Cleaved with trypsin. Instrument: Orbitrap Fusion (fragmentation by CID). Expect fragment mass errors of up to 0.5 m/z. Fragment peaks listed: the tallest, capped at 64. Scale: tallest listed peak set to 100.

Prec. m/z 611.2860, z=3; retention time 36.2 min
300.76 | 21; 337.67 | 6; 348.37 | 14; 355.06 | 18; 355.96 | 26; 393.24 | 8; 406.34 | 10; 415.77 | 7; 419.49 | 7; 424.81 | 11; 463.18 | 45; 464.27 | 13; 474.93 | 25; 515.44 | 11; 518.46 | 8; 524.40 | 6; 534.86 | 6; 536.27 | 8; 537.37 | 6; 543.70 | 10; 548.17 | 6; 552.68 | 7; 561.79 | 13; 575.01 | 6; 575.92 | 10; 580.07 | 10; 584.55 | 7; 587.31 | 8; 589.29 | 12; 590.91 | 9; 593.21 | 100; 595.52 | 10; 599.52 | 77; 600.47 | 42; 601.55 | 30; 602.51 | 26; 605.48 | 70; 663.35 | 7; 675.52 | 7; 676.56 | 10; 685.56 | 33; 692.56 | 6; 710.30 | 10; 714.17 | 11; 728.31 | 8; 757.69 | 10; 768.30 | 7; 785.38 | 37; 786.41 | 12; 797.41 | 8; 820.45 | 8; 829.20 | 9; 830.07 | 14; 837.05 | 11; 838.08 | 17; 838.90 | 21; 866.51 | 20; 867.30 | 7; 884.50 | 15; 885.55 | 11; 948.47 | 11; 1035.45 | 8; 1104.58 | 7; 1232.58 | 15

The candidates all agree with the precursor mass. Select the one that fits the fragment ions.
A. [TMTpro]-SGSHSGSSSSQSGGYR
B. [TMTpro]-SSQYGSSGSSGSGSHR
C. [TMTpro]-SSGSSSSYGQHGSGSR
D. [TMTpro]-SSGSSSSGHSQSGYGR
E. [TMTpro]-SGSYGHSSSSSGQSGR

C, that is, [TMTpro]-SSGSSSSYGQHGSGSR.

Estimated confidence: 0.99
What each peak is:
| m/z | ion |
|---|---|
| 300.76 | y6++ |
| 393.24 | y8++ |
| 406.34 | y4 |
| 463.18 | y5 |
| 464.27 | y5 M+1 |
| 474.93 | y9++ |
| 515.44 | b8-H2O++ |
| 518.46 | y10++ |
| 524.40 | b8++ |
| 536.27 | b3 |
| 561.79 | y11++ |
| 676.56 | b11-H2O++ |
| 685.56 | b11++ |
| 710.30 | b5 or y7-H2O |
| 714.17 | b12++ |
| 728.31 | y7 |
| 757.69 | b13++ |
| 768.30 | y8-NH3 |
| 785.38 | y8 |
| 786.41 | y8 M+1 |
| 797.41 | b6 |
| 820.45 | b15-H2O++ |
| 829.20 | b15++ |
| 866.51 | b7-H2O |
| 884.50 | b7 |
| 885.55 | b7 M+1 |
| 948.47 | y9 |
| 1035.45 | y10 |
| 1104.58 | b9 |
| 1232.58 | b10 |